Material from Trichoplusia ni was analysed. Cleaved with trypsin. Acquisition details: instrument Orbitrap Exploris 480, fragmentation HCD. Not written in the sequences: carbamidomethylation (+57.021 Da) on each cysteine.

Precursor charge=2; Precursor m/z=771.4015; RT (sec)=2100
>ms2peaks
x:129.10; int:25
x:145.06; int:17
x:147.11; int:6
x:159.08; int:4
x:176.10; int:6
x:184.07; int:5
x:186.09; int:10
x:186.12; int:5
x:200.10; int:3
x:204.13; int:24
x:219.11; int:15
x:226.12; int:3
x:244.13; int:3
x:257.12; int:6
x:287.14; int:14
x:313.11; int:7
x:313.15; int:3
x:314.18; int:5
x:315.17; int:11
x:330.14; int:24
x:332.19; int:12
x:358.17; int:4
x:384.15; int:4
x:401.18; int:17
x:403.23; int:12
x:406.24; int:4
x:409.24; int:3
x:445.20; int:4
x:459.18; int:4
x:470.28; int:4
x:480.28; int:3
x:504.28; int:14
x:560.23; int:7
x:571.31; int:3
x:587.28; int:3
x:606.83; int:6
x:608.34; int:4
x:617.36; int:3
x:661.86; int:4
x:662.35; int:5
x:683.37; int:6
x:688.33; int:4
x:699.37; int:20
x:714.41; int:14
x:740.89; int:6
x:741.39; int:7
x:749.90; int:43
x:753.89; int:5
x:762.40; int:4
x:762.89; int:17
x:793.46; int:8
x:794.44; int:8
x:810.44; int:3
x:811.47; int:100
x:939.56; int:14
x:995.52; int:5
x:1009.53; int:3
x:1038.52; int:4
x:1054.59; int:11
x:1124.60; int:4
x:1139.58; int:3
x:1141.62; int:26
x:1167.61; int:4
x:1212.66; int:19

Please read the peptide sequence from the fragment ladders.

Precursor neutral mass is 1540.788 Da (m/z 771.4015, charge state 2+).

y ions in order from the C-terminus, measured from water plus a proton (19.018):
y1 147.11: +128.09 = K
y2 204.13: +57.02 = G
y3 332.19: +128.06 = Q
y4 403.23: +71.04 = A
y5 504.28: +101.05 = T
y6 617.36: +113.08 = L/I
y7 714.41: +97.05 = P
y8 811.47: +97.06 = P
y9 939.56: +128.09 = K
y10 1054.59: +115.03 = D
y11 1141.62: +87.03 = S
y12 1212.66: +71.04 = A
Subtracting the last y ion from MH+: 329.14 = a stretch of undetermined residues

Series: b; read from: N-terminus; start: a proton (1.007):
b(n) 145.06: +144.05 = possibly G + S (order not shown)
b(n) 330.14: +185.08 = possibly A + N, or G + Q (order not shown)
b(n) 401.18: +71.04 = A
b(n) 1038.52: +637.34 = a stretch of undetermined residues

What the steps support is [144.05 Da][185.08 Da]ASDKPPLTAQGK; they leave the rest open. Mass does not tell L from I, so L stands for either.

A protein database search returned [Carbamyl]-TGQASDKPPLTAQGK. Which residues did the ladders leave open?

The gap of 144.05 is [Carbamyl]-T, calculated 144.053.
The gap of 185.08 is GQ, calculated 185.080.
Calculated mass 1540.785 Da; observed 1540.788 Da.

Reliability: 0.90
Matched peaks:
129.10 y1-H2O
145.06 b1
147.11 y1
159.08 int(AS)
184.07 b2-H2O
186.09 int(GQ)
186.12 y2-H2O
200.10 int(QA)
204.13 y2
244.13 int(DK)
257.12 int(GQA)
287.14 int(QAS)
313.11 b3-NH3
314.18 y3-H2O
315.17 y3-NH3
330.14 b3
332.19 y3
358.17 int(TAQG)
384.15 b4-NH3
401.18 b4
403.23 y4
406.24 y8(2+)
409.24 int(PPLT)
470.28 y9(2+)
480.28 int(PPLTA)
504.28 y5
571.31 y11(2+)
606.83 y12(2+)
608.34 int(PPLTAQ)
617.36 y6
661.86 y13-H2O(2+)
662.35 y13-NH3(2+)
699.37 y14(2+)
714.41 y7
762.40 p-H2O(2+)
762.89 p-NH3(2+)
793.46 y8-H2O
794.44 y8-NH3
811.47 y8
939.56 y9
1038.52 b10
1054.59 y10
1124.60 y11-NH3
1141.62 y11
1212.66 y12